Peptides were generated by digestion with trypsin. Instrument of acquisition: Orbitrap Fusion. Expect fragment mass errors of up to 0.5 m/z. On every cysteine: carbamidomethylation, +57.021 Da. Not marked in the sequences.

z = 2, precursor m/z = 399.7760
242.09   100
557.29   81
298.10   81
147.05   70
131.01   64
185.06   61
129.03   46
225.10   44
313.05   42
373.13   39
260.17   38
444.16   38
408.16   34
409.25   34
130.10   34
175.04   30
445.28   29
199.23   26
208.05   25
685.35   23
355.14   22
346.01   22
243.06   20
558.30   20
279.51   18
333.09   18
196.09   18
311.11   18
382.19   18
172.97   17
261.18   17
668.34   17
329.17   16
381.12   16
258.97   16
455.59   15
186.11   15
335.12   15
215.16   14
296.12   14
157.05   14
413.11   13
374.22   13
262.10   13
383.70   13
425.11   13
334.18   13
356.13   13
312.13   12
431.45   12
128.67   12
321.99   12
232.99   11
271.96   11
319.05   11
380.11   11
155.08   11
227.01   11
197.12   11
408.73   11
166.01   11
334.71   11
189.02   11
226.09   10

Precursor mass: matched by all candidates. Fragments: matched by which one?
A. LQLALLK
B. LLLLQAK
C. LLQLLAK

Answer: A (LQLALLK). The b and y ions that match come to 9 for A, 4 for B and 5 for C.

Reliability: 0.99
Ion assignments: 129.03 -> y1-H2O, 147.05 -> y1, 225.10 -> b2-NH3, 242.09 -> b2, 260.17 -> y2, 355.14 -> b3, 373.13 -> y3, 374.22 -> y3 iso1, 408.16 -> b4-H2O, 444.16 -> y4, 557.29 -> y5, 558.30 -> y5 iso1, 668.34 -> y6-NH3, 685.35 -> y6